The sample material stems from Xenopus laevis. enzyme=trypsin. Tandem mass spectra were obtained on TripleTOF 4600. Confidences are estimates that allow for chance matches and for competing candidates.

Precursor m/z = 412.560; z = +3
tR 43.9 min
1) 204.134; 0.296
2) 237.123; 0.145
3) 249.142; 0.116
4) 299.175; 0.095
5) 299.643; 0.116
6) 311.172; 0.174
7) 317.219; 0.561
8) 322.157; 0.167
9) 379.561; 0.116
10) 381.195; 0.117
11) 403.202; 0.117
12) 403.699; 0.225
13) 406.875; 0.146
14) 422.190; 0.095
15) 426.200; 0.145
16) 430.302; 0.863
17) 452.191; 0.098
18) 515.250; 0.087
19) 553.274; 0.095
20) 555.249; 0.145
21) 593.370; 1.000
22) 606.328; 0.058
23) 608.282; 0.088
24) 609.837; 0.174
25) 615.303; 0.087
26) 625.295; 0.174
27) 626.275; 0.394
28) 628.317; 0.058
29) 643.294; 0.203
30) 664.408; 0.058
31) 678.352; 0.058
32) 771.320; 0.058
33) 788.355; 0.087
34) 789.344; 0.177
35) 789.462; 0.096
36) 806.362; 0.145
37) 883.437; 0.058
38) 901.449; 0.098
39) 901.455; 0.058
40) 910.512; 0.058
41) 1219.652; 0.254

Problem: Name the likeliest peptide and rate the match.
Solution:
#1 QKADEAYLIGK, probability 99%

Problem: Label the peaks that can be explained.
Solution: y5 at 593.370; y4 at 430.302; y3 at 317.219; b6-NH3 at 626.275; y2 at 204.134; b6 at 643.294; b7-NH3 at 789.344; b3-NH3 at 311.172; b6-H2O at 625.295; b6++ at 322.157; b4-NH3 at 426.200; b5-NH3 at 555.249; b7 at 806.362; b8-H2O at 901.449; b7-H2O at 788.355; y6 at 664.408

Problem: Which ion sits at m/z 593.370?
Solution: Identity of m/z 593.370: y5 - the last 5 residues (YLIGK), charge 1+.